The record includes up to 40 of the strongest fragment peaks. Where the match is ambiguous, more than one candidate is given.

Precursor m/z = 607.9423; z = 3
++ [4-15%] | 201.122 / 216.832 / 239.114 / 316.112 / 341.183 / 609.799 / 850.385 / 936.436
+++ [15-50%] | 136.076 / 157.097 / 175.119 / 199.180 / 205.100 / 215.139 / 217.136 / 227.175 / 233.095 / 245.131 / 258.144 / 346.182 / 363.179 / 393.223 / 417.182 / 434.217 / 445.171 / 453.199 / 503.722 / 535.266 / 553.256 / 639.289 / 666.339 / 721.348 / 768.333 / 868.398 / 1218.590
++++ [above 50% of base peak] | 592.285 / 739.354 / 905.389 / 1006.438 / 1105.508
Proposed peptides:
#1 EDAFYTNLEFGTAGMR	secure, 99%
PTMs: none
Formula: C80H116N20O27S
Theoretical neutral mass: 1820.8039 Da
Mass error: +0.6 ppm
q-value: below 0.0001
Source protein: Phosphoglucomutase (IGS65_002860, A0AAX1K4R5)
Position in protein: 33-48
Species: Streptococcus mutans
Observed mass: 1820.805 Da
Order not fixed by the main ion series: E1-A3, F4-L8, G14-M15
Matched peaks:
| m/z | ion |
|---|---|
| 136.076 | imm Y |
| 175.119 | y1 |
| 316.112 | b3 |
| 363.179 | y3 |
| 434.217 | y4 |
| 445.171 | b4-18 |
| 535.266 | y5 |
| 592.285 | y6 |
| 721.348 | y7-18 |
| 739.354 | y7 |
| 850.385 | y8-18 |
| 868.398 | y8 |
Likely co-fragmented peptide: SGLTMLIVTHEMDFAR [z=3] - b3 258.144, y3 393.223, y5 639.289, y6 768.333, y7 905.389, y8 1006.438, y9 1105.508, y10 1218.590

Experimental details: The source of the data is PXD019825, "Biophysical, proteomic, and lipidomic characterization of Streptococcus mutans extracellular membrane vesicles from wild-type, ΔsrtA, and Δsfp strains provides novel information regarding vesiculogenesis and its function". The sample is from Streptococcus mutans serotype C. Recorded for this sample: material: cytoplasmic membrane; medium: Terleckyj defined medium; genotype: srtA deletion. Proteins were digested with trypsin. The mass spectrometer was Q Exactive HF.